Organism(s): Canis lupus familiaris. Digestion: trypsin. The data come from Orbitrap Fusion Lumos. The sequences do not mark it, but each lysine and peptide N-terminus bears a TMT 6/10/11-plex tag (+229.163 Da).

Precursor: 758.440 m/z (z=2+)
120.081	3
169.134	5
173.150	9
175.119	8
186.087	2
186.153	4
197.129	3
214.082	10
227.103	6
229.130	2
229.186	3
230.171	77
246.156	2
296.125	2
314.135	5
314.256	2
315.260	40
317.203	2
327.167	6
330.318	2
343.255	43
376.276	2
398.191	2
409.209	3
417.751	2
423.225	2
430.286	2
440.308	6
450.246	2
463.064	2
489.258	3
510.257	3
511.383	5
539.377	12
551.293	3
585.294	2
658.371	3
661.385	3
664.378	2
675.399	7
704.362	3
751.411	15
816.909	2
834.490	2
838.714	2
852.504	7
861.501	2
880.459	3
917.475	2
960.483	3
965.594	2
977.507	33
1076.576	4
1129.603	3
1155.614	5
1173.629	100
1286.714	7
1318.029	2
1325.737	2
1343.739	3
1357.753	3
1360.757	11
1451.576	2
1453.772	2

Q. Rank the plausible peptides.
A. LPVPESITGFAR
Conf.: confident

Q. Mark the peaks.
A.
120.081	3 imm F
169.134	5 int(PV-28)
173.150	9 n/a
175.119	8 y1
186.087	2 n/a
186.153	4 n/a
197.129	3 int(PV)
214.082	10 n/a
227.103	6 int(PE)
229.130	2 y2-17
229.186	3 n/a
230.171	77 cleaved tag
246.156	2 y2
296.125	2 int(PES-18)
314.135	5 int(PES)
314.256	2 n/a
315.260	40 a1
317.203	2 n/a
327.167	6 n/a
330.318	2 n/a
343.255	43 b1
376.276	2 n/a
398.191	2 n/a
409.209	3 n/a
417.751	2 n/a
423.225	2 int(PVPE)
430.286	2 n/a
440.308	6 b2
450.246	2 y4
463.064	2 n/a
489.258	3 y9^2
510.257	3 int(PVPES)
511.383	5 a3
539.377	12 b3
551.293	3 y5
585.294	2 n/a
658.371	3 n/a
661.385	3 n/a
664.378	2 y6
675.399	7 n/a
704.362	3 n/a
751.411	15 y7
816.909	2 n/a
834.490	2 b6-18
838.714	2 n/a
852.504	7 b6
861.501	2 n/a
880.459	3 y8
917.475	2 n/a
960.483	3 y9-17
965.594	2 b7
977.507	33 y9
1076.576	4 y10
1129.603	3 n/a
1155.614	5 y11-18
1173.629	100 y11
1286.714	7 n/a
1318.029	2 n/a
1325.737	2 n/a
1343.739	3 n/a
1357.753	3 n/a
1360.757	11 n/a
1451.576	2 n/a
1453.772	2 n/a

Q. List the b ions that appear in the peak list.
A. b1, b2, b3, b6 and b7.

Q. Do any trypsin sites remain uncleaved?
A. No missed cleavages.

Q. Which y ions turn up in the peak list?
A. y1, y2, y4, y5, y6, y7, y8, y9, y10 and y11.

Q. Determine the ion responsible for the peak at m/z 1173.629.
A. The peak at m/z 1173.629 is assigned to y11, which represents the last 11 residues (PVPESITGFAR), charge 1+.